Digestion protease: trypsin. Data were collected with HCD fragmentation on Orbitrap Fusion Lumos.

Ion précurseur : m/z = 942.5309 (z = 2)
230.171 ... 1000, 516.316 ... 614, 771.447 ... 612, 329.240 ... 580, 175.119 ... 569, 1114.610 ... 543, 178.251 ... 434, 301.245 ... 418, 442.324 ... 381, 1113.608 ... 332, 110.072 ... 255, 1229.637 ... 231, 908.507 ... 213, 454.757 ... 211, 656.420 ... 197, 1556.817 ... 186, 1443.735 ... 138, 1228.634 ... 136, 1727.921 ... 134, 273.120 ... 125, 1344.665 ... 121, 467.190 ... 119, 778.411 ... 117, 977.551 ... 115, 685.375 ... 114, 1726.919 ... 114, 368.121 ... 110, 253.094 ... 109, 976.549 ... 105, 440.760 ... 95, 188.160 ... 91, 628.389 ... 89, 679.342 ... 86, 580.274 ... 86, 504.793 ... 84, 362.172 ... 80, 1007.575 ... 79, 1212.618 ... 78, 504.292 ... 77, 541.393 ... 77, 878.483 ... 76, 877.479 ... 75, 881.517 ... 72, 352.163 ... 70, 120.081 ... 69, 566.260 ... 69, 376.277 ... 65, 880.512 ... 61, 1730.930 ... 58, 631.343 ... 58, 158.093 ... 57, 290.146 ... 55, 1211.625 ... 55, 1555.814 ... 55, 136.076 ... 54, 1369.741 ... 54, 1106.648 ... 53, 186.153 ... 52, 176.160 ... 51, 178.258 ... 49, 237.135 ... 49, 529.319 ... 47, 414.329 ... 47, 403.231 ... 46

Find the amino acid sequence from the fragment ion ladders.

Precursor (2+) at m/z 942.5309: neutral mass 1883.047 Da.

Take water plus a proton (19.018) as the start and read the y series from the C-terminus:
y1 175.119: +156.101 = R
y2 290.146: +115.027 = D
y3 403.231: +113.085 = L/I
y4 516.316: +113.085 = L/I
y5 631.343: +115.027 = D
y6 778.411: +147.068 = F
y7 877.479: +99.068 = V
y8 976.549: +99.070 = V
y9 1113.608: +137.059 = H
y10 1228.634: +115.026 = D
y ion 1555.814: +327.180 = a gap, not read here
MH+ - last y ion: 328.24 = V with the terminal +229.16

The b series is read from the N-terminus and starts from a proton (1.007):
b1 329.240: +328.233 = V with the terminal +229.16
b2 442.324: +113.084 = L/I
b3 541.393: +99.069 = V
b4 656.420: +115.027 = D
b5 771.447: +115.027 = D
b6 908.507: +137.060 = H
b7 1007.575: +99.068 = V
b8 1106.648: +99.073 = V

The match is the peptide [+229.1629]-VLVDDHVVFDLLDR. Its calculated mass is 1883.036 Da. These steps cannot tell L from I.

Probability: 99%
What each peak is: y(1) (175.119), y(2) (290.146), y(3) (403.231), y(4) (516.316), y(5) (631.343), y(6) (778.411), y(7) (877.479), y(8) (976.549), y(9) (1113.608), y(10) (1228.634), y(13) (1555.814), b(1) (329.240), b(2) (442.324), b(3) (541.393), b(4) (656.420), b(5) (771.447), b(6) (908.507), b(7) (1007.575), b(7)++ (504.292), b(8) (1106.648), y(1)-NH3 (158.093), y(2)-NH3 (273.120), a(1) (301.245), a(2) (414.329), a(6) (880.512), int HV (237.135), int DH (253.094), int DHV (352.163), int VFD (362.172), int DDH (368.121), int VDDH (467.190), H immonium (110.072), F immonium (120.081), whole tag (230.171), b(7)++ isotope (504.793), y(7) isotope (878.483), y(8) isotope (977.551)